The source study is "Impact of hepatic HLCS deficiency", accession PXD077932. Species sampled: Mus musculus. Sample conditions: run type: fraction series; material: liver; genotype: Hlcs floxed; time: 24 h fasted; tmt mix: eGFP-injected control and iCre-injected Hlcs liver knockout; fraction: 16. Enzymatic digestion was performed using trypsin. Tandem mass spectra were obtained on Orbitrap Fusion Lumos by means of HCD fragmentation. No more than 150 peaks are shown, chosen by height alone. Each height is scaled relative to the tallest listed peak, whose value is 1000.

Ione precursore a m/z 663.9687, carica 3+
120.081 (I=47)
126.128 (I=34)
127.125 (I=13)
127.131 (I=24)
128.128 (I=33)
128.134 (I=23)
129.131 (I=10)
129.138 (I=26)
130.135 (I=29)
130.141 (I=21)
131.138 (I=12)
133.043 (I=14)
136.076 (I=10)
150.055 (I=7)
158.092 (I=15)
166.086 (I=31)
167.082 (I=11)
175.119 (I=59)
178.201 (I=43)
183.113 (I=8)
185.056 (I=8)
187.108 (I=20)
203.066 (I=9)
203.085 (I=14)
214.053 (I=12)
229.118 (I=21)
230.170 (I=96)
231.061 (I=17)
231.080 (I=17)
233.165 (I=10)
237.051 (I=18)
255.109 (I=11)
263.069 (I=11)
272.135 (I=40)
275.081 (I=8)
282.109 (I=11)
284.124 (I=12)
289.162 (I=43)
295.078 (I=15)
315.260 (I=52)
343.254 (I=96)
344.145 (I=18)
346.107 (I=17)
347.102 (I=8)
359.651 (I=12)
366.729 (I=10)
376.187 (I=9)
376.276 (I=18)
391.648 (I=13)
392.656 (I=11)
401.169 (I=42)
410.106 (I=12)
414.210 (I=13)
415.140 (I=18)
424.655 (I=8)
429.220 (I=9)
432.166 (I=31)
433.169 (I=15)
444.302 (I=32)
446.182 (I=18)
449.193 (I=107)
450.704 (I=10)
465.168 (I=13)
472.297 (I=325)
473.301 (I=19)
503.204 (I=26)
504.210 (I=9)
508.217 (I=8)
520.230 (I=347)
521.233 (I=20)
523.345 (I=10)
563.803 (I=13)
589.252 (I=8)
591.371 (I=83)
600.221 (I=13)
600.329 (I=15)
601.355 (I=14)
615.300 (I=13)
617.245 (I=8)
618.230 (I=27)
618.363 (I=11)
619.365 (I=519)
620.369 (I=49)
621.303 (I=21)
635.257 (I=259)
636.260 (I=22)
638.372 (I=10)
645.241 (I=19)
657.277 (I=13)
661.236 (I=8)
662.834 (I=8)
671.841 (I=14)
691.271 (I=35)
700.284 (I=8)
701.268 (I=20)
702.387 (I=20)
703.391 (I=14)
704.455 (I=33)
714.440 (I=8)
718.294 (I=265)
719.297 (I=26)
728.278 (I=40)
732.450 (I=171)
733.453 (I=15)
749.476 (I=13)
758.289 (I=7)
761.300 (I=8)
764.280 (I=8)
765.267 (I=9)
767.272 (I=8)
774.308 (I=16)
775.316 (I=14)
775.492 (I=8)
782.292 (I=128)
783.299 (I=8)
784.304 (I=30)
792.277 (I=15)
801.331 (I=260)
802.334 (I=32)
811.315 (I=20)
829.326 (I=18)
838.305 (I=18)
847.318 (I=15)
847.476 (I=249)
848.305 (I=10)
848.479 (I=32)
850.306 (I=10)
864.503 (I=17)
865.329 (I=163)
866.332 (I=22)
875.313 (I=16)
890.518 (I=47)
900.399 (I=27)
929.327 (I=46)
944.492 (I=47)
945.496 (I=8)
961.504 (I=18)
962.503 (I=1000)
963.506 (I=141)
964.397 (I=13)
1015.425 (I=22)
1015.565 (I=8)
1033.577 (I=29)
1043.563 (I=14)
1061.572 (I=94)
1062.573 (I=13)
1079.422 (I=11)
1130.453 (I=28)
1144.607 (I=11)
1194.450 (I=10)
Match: (+229.16)-IEFLDDVM(+15.99)M(+15.99)DAC(+57.02)NR, confident
Modified residues: a TMT 6/10/11-plex tag on the N-terminus, oxidation on M8, oxidation on M9 and carbamidomethylation on C12 | Formula: C79[13C]4H133N20[15N]O29S3 | Precursor mass error: -0.1 ppm | Source protein: Probable D-lactate dehydrogenase, mitochondrial (Ldhd, Q7TNG8) | Residues: 276-289 | Observed mass: 1988.884 Da
Peak annotations:
| m/z | ion |
|---|---|
| 962.503 | b6 |
| 619.365 | b3 |
| 520.230 | y4 |
| 472.297 | b2 |
| 718.294 | y6-CH4SO |
| 635.257 | y5 |
| 847.476 | b5 |
| 732.450 | b4 |
| 865.329 | y7-CH4SO |
| 963.506 | b6 iso1 |
| 782.292 | y6 |
| 449.193 | y3 |
| 343.254 | b1 |
| 230.170 | whole tag |
| 1061.572 | b7 |
| 591.371 | a3 |
| 175.119 | y1 |
| 315.260 | a1 |
| 620.369 | b3 iso1 |
| 944.492 | b6-H2O |
| 120.081 | imm F |
| 929.327 | y7 |
| 289.162 | y2 |
| 272.135 | y2-NH3 |
| 126.128 | reporter |
| 704.455 | a4 |
| 128.128 | reporter |
| 444.302 | a2 |
| 848.479 | b5 iso1 |
| 432.166 | y3-NH3 |
| 1033.577 | a7 |
| 130.135 | reporter |
| 618.230 | y5-NH3 |
| 503.204 | y4-NH3 |
| 719.297 | y6-CH4SO iso1 |
| 129.138 | reporter |
| 127.131 | reporter |
| 128.134 | reporter |
| 866.332 | y7-CH4SO iso1 |
| 636.260 | y5 iso1 |
| 130.141 | reporter |
| 229.118 | int. LD |
| 521.233 | y4 iso1 |
| 473.301 | b2 iso1 |
| 344.145 | int. LDD |
| 231.061 | int. DD |
| 733.453 | b4 iso1 |
| 295.078 | int. M(+15.99)M(+15.99) |
| 158.092 | y1-NH3 |
| 433.169 | y7-CH4SO++ |
| 1043.563 | b7-H2O |
| 133.043 | imm C(cam) |
| 601.355 | b3-H2O |
| 1062.573 | b7 iso1 |
| 465.168 | y7++ |
| 391.648 | y6++ |
| 127.125 | reporter |
| 964.397 | y8-CH4SO |
| 131.138 | reporter |
| 359.651 | y6-CH4SO++ |
| 410.106 | int. M(+15.99)M(+15.99)D |
| 263.069 | int. M(+15.99)D |
| 1144.607 | b8-CH4SO |
| 1079.422 | y9-CH4SO |
| 129.131 | reporter |
| 1194.450 | y10-CH4SO |
| 376.187 | int. FLD |
| 765.267 | y6-NH3 |
| 203.066 | int. DD-CO |
| 504.210 | y4-NH3 iso1 |
| 347.102 | int. DAC(+57.02) |
| 764.280 | y6-H2O |
| 783.299 | y6 iso1 |
| 714.440 | b4-H2O |
| 275.081 | int. C(+57.02)N |
| 617.245 | y5-H2O |
| 945.496 | b6-H2O iso1 |